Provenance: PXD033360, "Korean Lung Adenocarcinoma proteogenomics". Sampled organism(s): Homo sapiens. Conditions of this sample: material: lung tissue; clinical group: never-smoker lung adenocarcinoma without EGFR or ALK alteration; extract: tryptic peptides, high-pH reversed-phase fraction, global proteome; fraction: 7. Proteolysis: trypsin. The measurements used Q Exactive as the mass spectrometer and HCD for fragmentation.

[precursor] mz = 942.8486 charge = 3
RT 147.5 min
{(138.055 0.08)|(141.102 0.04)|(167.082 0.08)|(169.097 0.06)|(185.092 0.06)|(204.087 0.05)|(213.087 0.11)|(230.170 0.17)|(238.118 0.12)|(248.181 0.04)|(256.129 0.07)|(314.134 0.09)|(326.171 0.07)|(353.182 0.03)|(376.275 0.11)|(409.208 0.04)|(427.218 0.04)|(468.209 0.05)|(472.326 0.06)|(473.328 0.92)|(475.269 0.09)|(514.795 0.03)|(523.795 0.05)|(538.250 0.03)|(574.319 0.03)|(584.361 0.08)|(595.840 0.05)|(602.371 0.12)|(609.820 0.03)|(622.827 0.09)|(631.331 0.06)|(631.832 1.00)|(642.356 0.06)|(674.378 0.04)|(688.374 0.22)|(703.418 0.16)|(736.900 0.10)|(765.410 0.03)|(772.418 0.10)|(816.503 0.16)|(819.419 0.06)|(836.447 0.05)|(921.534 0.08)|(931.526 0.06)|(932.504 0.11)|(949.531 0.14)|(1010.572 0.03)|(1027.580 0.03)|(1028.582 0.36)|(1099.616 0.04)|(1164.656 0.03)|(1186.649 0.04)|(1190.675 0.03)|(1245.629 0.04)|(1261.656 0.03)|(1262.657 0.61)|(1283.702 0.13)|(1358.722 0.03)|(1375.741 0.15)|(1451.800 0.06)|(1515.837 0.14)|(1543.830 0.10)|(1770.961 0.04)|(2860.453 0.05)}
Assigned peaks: y1 at 376.28, y2 at 473.33, y3 at 602.37, y4 at 703.42, y5 at 816.50, y6 at 931.53, y7 at 1028.58, y7²⁺ at 514.80, y8 at 1099.62, y9 at 1186.65, y10 at 1283.70, y10²⁺ at 642.36, y12 at 1451.80, b4 at 765.41, b5 at 836.45, b6 at 949.53, b6²⁺ at 475.27, b7²⁺ at 523.80, b8²⁺ at 574.32, b9 at 1262.66, b9²⁺ at 631.83, b10 at 1375.74, b10²⁺ at 688.37, b11²⁺ at 736.90, b12 at 1543.83, b12²⁺ at 772.42, y3-H2O at 584.36, y7-H2O at 1010.57, b5-NH3 at 819.42, b6-NH3 at 932.50, b9-NH3 at 1245.63, b9-H2O²⁺ at 622.83, b10-NH3 at 1358.72, a6 at 921.53, a12 at 1515.84, PA-CO internal at 141.10, PS-H2O internal at 167.08, PA internal at 169.10, PS internal at 185.09, PD internal at 213.09, APS-H2O internal at 238.12, APS internal at 256.13, PTD internal at 314.13, DLP internal at 326.17, PAPS internal at 353.18, LPTD internal at 427.22, PSAPD internal at 468.21, intact tag at 230.17
Best hit: (tmt)-YRSEALPTDLPAPSAPDLTEPK(tmt) (confident, 99%)
Mods: a TMT 6/10/11-plex tag on the N-terminus and a TMT 6/10/11-plex tag on K22
Organism: Homo sapiens
Observed mass: 2825.524 Da
Residues the ladder does not order: Y1-E4